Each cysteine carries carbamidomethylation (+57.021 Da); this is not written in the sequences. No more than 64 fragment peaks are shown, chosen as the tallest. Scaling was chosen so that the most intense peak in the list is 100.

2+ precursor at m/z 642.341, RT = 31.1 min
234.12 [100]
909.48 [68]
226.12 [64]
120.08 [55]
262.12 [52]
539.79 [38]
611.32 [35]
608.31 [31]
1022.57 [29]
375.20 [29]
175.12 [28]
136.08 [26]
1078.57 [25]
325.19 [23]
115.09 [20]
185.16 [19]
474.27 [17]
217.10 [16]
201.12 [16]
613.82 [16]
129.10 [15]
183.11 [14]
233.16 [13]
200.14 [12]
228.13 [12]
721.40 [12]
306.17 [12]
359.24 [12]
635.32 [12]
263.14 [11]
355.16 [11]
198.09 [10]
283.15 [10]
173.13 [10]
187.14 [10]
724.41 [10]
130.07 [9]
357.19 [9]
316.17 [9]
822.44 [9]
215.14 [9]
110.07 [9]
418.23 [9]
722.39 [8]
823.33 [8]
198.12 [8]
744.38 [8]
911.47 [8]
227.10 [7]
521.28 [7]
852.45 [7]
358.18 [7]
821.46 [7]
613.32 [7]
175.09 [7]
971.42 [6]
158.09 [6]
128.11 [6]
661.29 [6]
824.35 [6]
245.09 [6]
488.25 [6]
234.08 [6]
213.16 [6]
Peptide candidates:
* NFISTISAFQR (prob. 0.99)
Matched intensity: 46%
Bond coverage: 7 of 10
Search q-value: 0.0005
Source protein: AMP-dependent synthetase/ligase domain-containing protein (H312_00407, A0A059F4M4)
Taxon: Anncaliia algerae
Measured neutral mass: 1282.667 Da
Peaks accounted for: 120.08 imm F, 158.09 y1-17, 173.13 int(IS-28), 175.12 y1, 183.11 int(IS-18), 187.14 int(TI-28), 201.12 int(IS), 215.14 int(TI), 234.12 a2, 245.09 b2-17, 262.12 b2, 357.19 b3-18, 358.18 b3-17, 375.20 b3, 521.28 y4, 608.31 y5, 721.40 y6, 822.44 y7, 909.48 y8, 1022.57 y9

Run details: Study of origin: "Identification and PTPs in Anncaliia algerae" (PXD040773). Sample organism: Anncaliia algerae. Sample details: material: purified polar tubes from germinated spores; extract: sequential extract: 2.5% SDS, then 2.5% SDS with 100 mM DTT. Protease for the digest: trypsin. MS instrument: Q Exactive HF | fragmentation: HCD.